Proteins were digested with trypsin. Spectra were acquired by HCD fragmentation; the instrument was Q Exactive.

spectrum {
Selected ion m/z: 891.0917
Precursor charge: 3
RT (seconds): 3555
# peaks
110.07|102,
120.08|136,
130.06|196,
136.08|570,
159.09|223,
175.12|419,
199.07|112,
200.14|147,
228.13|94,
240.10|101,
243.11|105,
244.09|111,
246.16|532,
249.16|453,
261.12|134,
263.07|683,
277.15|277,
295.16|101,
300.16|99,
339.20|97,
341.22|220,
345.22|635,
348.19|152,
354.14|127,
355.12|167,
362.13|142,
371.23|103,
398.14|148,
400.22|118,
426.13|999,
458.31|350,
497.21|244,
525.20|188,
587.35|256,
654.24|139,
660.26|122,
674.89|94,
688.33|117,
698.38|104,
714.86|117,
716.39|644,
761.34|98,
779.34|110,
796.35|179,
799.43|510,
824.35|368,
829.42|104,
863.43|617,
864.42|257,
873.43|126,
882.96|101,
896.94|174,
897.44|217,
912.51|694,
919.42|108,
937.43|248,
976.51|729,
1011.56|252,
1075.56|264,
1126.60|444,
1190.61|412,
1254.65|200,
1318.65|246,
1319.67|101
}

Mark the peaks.
Imm-Y (136.08); y1 (175.12); b2-64 (199.07); int(NQ) (243.11); int(QD) (244.09); y2 (246.16); int(LM[Oxidation]) (261.12); b2 (263.07); int(EGL) (300.16); y3 (345.22); b3-64 (362.13); int(GLLS) (371.23); a3 (398.14); b3 (426.13); y4 (458.31); a4 (497.21); b4 (525.20); y5 (587.35); b5 (654.24); y6-18 (698.38); y12-18^2+ (714.86); y6 (716.39); y7-64 (799.43); b7 (824.35); y7 (863.43); b8-64 (873.43); y8-64 (912.51); b8-18 (919.42); b8 (937.43); y8 (976.51); y10-64 (1126.60); y10 (1190.61); y11 (1318.65)

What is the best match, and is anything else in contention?
M[Oxidation]DYVEGLLSSNQQDVLM[Oxidation]EEIVAR (near certain)

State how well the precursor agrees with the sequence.
Theoretical m/z 891.0912; mass error +0.6 ppm.

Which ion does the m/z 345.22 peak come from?
The peak at m/z 345.22 is y3: the last 3 residues (VAR), charge 1+.